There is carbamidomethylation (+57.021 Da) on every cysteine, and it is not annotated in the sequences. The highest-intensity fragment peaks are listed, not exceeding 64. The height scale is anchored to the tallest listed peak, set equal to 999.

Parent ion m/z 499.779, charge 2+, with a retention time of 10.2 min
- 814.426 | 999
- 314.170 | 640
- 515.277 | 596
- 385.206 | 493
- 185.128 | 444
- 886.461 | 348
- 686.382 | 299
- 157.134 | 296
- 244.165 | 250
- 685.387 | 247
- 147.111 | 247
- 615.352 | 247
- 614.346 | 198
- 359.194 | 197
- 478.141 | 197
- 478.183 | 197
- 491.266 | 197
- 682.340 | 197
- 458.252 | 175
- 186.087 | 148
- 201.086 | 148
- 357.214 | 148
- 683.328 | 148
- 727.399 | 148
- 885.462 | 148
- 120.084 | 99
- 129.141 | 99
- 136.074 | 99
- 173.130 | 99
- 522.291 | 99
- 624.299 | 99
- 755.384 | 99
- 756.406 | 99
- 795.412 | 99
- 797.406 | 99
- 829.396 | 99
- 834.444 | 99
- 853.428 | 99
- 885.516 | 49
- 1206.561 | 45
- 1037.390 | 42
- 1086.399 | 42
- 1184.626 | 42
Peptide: LAEAVGVDPK
Confidence: 0.99
Formula: C44H75N11O15
Monoisotopic mass: 997.5444 Da
Share of listed intensity explained: 65%
Precursor neutral mass: 997.543 Da
Explained peaks: 147.111 [y1], 244.165 [y2], 359.194 [y3], 458.252 [y4], 515.277 [y5], 614.346 [y6], 685.387 [y7], 814.426 [y8], 885.462 [y9], 185.128 [b2], 314.170 [b3], 385.206 [b4], 755.384 [b8], 797.406 [y8-NH3], 157.134 [a2], 357.214 [a4], 727.399 [a8], 491.266 [precursor-NH3(2+)], 201.086 [int. AE]

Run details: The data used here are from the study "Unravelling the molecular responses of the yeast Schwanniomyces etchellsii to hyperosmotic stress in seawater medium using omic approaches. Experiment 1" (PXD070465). Recorded for this sample: organism: Schwanniomyces etchellsii; strain: CECT 11406; material: yeast cells. The protease used was trypsin. The instrument in this experiment was TripleTOF 6600+.